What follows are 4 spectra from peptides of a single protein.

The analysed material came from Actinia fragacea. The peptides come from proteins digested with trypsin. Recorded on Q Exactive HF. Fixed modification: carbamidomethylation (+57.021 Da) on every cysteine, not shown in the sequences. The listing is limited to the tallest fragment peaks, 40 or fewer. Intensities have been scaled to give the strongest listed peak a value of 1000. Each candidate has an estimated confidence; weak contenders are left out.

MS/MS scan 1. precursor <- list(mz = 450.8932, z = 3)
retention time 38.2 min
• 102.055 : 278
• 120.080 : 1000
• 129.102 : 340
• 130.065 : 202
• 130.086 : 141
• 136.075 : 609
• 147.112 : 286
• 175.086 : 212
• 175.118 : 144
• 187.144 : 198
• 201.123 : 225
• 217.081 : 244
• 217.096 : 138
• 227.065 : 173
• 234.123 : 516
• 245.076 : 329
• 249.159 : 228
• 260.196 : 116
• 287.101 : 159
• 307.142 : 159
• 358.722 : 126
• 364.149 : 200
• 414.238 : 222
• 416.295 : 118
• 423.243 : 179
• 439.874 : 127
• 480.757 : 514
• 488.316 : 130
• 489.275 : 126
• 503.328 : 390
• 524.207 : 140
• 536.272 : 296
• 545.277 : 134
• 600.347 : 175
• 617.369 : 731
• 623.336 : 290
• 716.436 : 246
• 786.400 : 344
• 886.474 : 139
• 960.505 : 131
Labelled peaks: y(1) +K 147.112 | y(3) +LR 416.295 | y(4) +S 503.328 | y(5) +N 617.369 | y(6) +V 716.436 | y(6) 2+ 358.722 | y(7) 2+ +E 423.243 | y(8) +D 960.505 | y(8) 2+ 480.757 | y(9) 2+ +E 545.277 | y(1)-H2O 129.102 | y(1)-NH3 130.086 | y(5)-NH3 600.347 | y(7)-H2O 2+ 414.238 | y(9)-H2O 2+ 536.272 | a(2) 234.123 | SL internal 201.123 | ED-CO internal 217.081 | ED-H2O internal 227.065 | ED internal 245.076 | immonium E 102.055 | immonium F 120.080
Candidates:
1) NFEDEVNSLRK [0.98]

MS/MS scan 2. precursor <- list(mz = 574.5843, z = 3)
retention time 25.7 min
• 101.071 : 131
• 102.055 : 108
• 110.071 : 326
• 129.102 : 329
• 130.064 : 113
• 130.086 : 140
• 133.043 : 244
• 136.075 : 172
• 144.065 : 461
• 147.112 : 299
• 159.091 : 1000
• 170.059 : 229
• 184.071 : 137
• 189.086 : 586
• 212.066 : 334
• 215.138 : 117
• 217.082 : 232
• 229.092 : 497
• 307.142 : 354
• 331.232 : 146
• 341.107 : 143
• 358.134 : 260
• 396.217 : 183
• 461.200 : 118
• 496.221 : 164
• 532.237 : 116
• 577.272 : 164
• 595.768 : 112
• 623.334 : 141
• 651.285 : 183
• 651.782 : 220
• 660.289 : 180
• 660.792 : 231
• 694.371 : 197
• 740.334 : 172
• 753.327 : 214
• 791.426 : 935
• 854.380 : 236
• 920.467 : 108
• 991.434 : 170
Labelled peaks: y(1) +K 147.112 | y(2) +C 307.142 | y(5) +GNV 577.272 | y(6) +Y 740.334 | y(7) +N 854.380 | y(8) +H 991.434 | y(8) 2+ 496.221 | y(10) 2+ +AQ 595.768 | y(11) 2+ +E 660.289 | y(12) 2+ +W 753.327 | b(2) +DT 217.082 | y(1)-H2O 129.102 | y(1)-NH3 130.086 | y(11)-H2O 2+ 651.285 | a(2) 189.086 | immonium Q 101.071 | immonium E 102.055 | immonium H 110.071 | immonium C(cam) 133.043 | immonium Y 136.075 | immonium W 159.091 | y(11)-H2O 2+ isotope 651.782 | y(11) 2+ isotope 660.792
Candidates:
1) DTWEAQHNYGNVCK [0.99]

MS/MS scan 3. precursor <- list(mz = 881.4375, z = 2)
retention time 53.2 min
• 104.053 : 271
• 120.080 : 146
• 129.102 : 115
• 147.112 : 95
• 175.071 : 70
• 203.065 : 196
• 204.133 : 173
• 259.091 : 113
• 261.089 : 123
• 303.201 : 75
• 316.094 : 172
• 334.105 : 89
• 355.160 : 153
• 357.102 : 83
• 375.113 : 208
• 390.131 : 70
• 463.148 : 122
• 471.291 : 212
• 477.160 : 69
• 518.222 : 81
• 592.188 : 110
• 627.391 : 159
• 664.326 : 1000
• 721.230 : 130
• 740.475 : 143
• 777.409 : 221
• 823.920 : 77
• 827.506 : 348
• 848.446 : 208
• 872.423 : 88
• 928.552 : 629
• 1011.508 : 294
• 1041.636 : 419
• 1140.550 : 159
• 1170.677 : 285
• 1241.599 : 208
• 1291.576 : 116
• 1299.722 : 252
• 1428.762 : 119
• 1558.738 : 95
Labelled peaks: y(1) +K 147.112 | y(2) +G 204.133 | y(3) +V 303.201 | y(5) +PA 471.291 | y(6) +R 627.391 | y(7) +L 740.475 | y(8) +S 827.506 | y(9) +T 928.552 | y(10) +L 1041.636 | y(11) +E 1170.677 | y(12) +E 1299.722 | y(13) +E 1428.762 | y(15) 2+ +SM 823.920 | b(2) +DS 203.065 | b(3) +M 334.105 | b(4) +E 463.148 | b(5) +E 592.188 | b(6) +E 721.230 | b(11) 1291.576 | b(14) +PAV 1558.738 | y(1)-H2O 129.102 | b(3)-H2O 316.094 | a(2) 175.071 | p-H2O 2+ 872.423 | EE internal 259.091 | ME internal 261.089 | MEE internal 390.131 | SMEE internal 477.160 | immonium M 104.053
Candidates:
1) DSMEEELTSLRPAVGK [0.99]
Likely interfering peptide: SDGDFTEYALPEQYK (2+), giving b(4) 375.113 | y(5) 664.326 | y(6) 777.409 | y(7) 848.446 | y(8) 1011.508 | y(9) 1140.550 | y(10) 1241.599

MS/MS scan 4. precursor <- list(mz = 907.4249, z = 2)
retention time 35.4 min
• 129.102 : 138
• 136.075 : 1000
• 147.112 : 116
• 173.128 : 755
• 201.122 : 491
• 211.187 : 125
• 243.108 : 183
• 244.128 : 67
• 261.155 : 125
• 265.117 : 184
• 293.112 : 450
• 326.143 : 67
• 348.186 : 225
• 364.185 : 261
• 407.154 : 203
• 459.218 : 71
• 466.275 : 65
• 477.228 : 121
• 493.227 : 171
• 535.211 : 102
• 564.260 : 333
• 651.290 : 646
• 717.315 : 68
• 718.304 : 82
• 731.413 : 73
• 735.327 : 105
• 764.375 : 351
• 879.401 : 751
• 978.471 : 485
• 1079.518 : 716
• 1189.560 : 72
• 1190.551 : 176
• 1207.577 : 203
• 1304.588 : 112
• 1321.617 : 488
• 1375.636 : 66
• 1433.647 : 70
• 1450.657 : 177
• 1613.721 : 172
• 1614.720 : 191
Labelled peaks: y(1) +K 147.112 | y(2) +N 261.155 | y(3) +S 348.186 | y(4) +E 477.228 | y(5) +S 564.260 | y(6) +S 651.290 | y(7) +L 764.375 | y(8) +D 879.401 | y(9) +V 978.471 | y(10) +T 1079.518 | y(11) +Q 1207.577 | y(12) +N 1321.617 | y(13) +E 1450.657 | y(14) +Y 1613.721 | b(2) +SI 201.122 | b(3) +Y 364.185 | b(4) +E 493.227 | b(6) +NQ 735.327 | y(1)-H2O 129.102 | y(2)-NH3 244.128 | y(4)-H2O 459.218 | y(11)-H2O 1189.560 | y(11)-NH3 1190.551 | y(12)-NH3 1304.588 | b(6)-H2O 717.315 | b(6)-NH3 718.304 | a(2) 173.128 | NQ internal 243.108 | YE-CO internal 265.117 | YE internal 293.112 | YEN internal 407.154 | YENQ internal 535.211 | immonium Y 136.075 | y(14) isotope 1614.720
Candidates:
1) SIYENQTVDLSSESNK [0.99]

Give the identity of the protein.
GRIP and coiled-coil domain-containing protein 2-like (LOC116301995, A0A6P8IJG5, Actinia tenebrosa).